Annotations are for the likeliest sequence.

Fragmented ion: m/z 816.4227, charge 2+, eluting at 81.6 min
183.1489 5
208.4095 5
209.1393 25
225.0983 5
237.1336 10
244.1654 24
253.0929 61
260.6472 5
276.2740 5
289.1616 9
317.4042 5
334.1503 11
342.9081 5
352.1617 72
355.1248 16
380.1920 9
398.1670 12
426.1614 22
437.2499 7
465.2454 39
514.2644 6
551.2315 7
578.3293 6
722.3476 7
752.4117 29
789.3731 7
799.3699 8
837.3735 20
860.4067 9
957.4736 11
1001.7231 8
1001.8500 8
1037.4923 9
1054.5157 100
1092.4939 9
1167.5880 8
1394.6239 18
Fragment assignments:
789.3731 y7
860.4067 y8 +A
1054.5157 y10 +PP
253.0929 b2 +DH
352.1617 b3 +V
465.2454 b4 +I
578.3293 b5 +I
1037.4923 y10-NH3
334.1503 b3-H2O
225.0983 a2
437.2499 a4
209.1393 int. HV-CO
237.1336 int. HV
380.1920 int. PPAN
Assignment: DHVIIPPANNVEDAK
Reliability: confident, 99%
Calculated monoisotopic mass: 1630.8315 Da | Share of listed intensity explained: 60% | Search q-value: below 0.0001 | From protein: Peroxiredoxin (CT1747, Q8KBN8) | Taxon: Chlorobaculum tepidum | Residues the ladder does not order: D1-H2, N9-K15

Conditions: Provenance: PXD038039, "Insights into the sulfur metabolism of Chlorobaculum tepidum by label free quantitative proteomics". The sample under study is from Chlorobaculum tepidum TLS. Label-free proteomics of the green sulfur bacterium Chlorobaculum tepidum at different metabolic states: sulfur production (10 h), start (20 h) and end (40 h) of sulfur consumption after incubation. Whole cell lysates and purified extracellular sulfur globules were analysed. The sample: material: whole cell lysate; time: 40 hours post incubation. Digested with trypsin. The experiment used HCD for fragmentation.